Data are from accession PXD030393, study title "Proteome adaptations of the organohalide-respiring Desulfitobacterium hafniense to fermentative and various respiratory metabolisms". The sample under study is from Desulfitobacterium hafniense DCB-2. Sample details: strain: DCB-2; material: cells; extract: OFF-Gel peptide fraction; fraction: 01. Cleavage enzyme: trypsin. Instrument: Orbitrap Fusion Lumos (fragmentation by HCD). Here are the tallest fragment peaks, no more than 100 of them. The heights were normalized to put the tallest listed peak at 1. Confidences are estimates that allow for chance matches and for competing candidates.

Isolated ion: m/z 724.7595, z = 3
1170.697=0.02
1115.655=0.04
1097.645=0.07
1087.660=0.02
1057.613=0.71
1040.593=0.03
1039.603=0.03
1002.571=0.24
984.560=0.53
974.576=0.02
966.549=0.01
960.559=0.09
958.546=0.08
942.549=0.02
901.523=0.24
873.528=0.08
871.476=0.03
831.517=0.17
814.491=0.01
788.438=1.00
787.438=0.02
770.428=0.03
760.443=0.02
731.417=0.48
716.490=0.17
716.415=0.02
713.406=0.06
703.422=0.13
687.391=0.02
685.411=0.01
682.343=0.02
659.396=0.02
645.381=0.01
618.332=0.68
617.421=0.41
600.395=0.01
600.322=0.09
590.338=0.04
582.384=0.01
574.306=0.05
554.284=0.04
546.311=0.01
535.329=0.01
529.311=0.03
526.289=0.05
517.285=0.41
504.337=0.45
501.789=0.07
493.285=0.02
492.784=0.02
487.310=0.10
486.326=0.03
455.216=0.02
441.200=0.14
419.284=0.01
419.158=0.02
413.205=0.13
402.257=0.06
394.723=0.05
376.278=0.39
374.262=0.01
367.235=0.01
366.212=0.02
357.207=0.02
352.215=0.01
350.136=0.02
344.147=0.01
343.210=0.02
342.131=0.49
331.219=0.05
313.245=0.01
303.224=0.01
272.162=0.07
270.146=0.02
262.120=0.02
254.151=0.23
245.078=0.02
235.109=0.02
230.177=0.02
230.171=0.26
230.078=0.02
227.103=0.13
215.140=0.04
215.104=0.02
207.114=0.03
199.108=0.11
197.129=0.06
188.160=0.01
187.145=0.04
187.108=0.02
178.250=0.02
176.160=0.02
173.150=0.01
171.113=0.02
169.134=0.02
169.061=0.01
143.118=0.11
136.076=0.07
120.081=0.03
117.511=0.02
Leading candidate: [+229.1629]-TADTIGITIPEDVLQK[+229.1629] (confidence 0.99)
Calculated mass: 2171.2455 Da; Precursor error: +5.1 ppm; Explained intensity: 89%; Backbone bonds with an ion: 15 of 15; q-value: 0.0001; Protein: ABC transporter substrate-binding protein (Dhaf_4553, B8FWQ6); Species: Desulfitobacterium hafniense; Residues whose order the peaks leave open: none
Assigned peaks: b(6) 788.438 | y(7) 1057.613 | b(4) 618.332 | b(8)-H2O 984.560 | PED internal 342.131 | b(5) 731.417 | y(2) 504.337 | y(3) 617.421 | b(3) 517.285 | y(1) 376.278 | whole tag 230.171 | b(8) 1002.571 | b(7) 901.523 | TIG-H2O internal 254.151 | y(5) 831.517 | y(4) 716.490 | PEDV internal 441.200 | PE internal 227.103 | a(5) 703.422 | PE-CO internal 199.108 | IG-CO internal 143.118 | y(2)-NH3 487.310 | b(4)-H2O 600.322 | y(6) 960.559 | a(7) 873.528 | TIG internal 272.162 | b(9)-H2O 1097.645 | TI-H2O internal 197.129 | b(5)-H2O 713.406 | b(2) 402.257 | b(1) 331.219 | b(9) 1115.655 | a(4) 590.338 | PEDVL internal 554.284 | TI internal 215.140 | TI-CO internal 187.145 | y(2)-H2O 486.326 | y(7)-NH3 1040.593 | y(7)^2+ 529.311 | b(6)-H2O 770.428 | y(7)-H2O 1039.603 | ED internal 245.078 | a(9) 1087.660 | y(6)-H2O 942.549 | IPED internal 455.216 | a(8) 974.576 | IG internal 171.113 | PEDVLQ internal 682.343 | y(8) 1170.697 | a(6) 760.443 | DV internal 215.104 | DV-CO internal 187.108 | EDV internal 344.147 | a(2) 374.262 | y(3)-NH3 600.395 | y(5)-NH3 814.491 | a(1) 303.224